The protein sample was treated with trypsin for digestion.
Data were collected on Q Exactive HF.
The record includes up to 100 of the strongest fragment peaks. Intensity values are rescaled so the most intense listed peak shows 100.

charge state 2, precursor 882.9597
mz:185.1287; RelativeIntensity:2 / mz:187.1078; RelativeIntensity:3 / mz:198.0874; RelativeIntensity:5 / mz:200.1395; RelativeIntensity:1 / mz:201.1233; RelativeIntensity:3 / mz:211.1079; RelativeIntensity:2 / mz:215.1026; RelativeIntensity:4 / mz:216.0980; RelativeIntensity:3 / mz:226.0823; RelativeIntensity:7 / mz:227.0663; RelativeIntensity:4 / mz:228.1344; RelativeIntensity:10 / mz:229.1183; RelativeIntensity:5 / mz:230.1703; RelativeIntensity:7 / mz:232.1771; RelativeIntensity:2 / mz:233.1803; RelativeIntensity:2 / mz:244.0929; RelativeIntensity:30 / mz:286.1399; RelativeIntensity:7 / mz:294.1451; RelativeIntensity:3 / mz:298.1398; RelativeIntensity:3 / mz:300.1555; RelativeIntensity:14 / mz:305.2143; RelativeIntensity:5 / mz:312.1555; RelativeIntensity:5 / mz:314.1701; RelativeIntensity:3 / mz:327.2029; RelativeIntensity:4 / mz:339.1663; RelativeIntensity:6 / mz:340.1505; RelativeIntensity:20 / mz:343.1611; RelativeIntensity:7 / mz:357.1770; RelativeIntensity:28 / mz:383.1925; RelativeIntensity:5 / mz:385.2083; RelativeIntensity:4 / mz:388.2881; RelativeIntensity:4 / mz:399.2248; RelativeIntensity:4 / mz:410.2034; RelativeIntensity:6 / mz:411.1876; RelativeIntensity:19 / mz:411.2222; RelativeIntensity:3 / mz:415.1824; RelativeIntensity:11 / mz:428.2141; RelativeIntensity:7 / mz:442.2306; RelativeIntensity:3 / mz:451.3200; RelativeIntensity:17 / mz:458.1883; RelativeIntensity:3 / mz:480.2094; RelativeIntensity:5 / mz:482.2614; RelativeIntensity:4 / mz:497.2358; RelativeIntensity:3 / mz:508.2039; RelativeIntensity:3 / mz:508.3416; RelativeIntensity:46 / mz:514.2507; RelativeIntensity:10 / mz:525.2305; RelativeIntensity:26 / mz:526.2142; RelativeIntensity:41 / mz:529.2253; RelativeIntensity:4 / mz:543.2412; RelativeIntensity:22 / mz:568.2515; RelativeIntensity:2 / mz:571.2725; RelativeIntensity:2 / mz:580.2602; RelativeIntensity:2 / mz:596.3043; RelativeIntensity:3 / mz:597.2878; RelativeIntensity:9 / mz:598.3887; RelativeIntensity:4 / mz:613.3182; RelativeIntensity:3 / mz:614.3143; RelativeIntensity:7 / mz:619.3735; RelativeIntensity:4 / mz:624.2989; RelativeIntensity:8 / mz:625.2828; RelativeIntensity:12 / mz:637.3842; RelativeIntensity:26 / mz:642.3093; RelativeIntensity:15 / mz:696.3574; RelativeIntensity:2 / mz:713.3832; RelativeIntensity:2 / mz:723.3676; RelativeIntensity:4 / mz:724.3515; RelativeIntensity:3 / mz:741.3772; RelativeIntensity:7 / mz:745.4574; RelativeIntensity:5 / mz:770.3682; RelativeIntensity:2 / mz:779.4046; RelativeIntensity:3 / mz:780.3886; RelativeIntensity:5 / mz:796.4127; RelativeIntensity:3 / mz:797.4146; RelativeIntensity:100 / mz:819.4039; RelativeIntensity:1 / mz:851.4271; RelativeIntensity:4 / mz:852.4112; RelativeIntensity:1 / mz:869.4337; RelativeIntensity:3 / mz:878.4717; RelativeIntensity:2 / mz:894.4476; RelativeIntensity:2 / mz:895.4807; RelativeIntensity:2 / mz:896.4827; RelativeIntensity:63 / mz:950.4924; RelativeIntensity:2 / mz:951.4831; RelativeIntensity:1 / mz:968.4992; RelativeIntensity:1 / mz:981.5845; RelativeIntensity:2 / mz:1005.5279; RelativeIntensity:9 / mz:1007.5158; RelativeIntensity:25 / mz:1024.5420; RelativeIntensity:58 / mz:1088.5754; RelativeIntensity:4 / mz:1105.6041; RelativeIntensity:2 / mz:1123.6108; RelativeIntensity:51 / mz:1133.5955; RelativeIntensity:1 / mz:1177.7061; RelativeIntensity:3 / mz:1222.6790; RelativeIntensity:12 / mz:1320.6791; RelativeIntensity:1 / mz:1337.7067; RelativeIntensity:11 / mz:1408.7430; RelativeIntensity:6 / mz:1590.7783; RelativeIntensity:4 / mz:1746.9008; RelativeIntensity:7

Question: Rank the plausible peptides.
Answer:
  QDLADVVQVC(+57.02)EGK(+304.21) (prob. 0.99)

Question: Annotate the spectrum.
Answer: {"451.3200": "y1", "508.3416": "y2", "637.3842": "y3", "797.4146": "y4", "896.4827": "y5", "1024.5420": "y6", "1123.6108": "y7", "1222.6790": "y8", "1337.7067": "y9", "1408.7430": "y10", "244.0929": "b2", "357.1770": "b3", "428.2141": "b4", "543.2412": "b5", "642.3093": "b6", "741.3772": "b7", "869.4337": "b8", "968.4992": "b9", "619.3735": "y3-H2O", "779.4046": "y4-H2O", "780.3886": "y4-NH3", "878.4717": "y5-H2O", "1007.5158": "y6-NH3", "1105.6041": "y7-H2O", "1320.6791": "y9-NH3", "696.3574": "y10-NH3++", "226.0823": "b2-H2O", "227.0663": "b2-NH3", "339.1663": "b3-H2O", "340.1505": "b3-NH3", "410.2034": "b4-H2O", "411.1876": "b4-NH3", "525.2305": "b5-H2O", "526.2142": "b5-NH3", "624.2989": "b6-H2O", "625.2828": "b6-NH3", "723.3676": "b7-H2O", "724.3515": "b7-NH3", "851.4271": "b8-H2O", "852.4112": "b8-NH3", "950.4924": "b9-H2O", "951.4831": "b9-NH3", "216.0980": "a2", "614.3143": "a6", "713.3832": "a7", "185.1287": "internal LA", "187.1078": "internal DV-CO", "200.1395": "internal VQ-CO", "201.1233": "internal DL-CO", "215.1026": "internal DV", "228.1344": "internal VQ", "229.1183": "internal DL", "286.1399": "internal ADV", "300.1555": "internal DLA", "314.1701": "internal DVV", "327.2029": "internal VVQ", "385.2083": "internal ADVV", "399.2248": "internal LADV", "415.1824": "internal DLAD", "442.2306": "internal DVVQ", "305.2143": "cleaved tag"}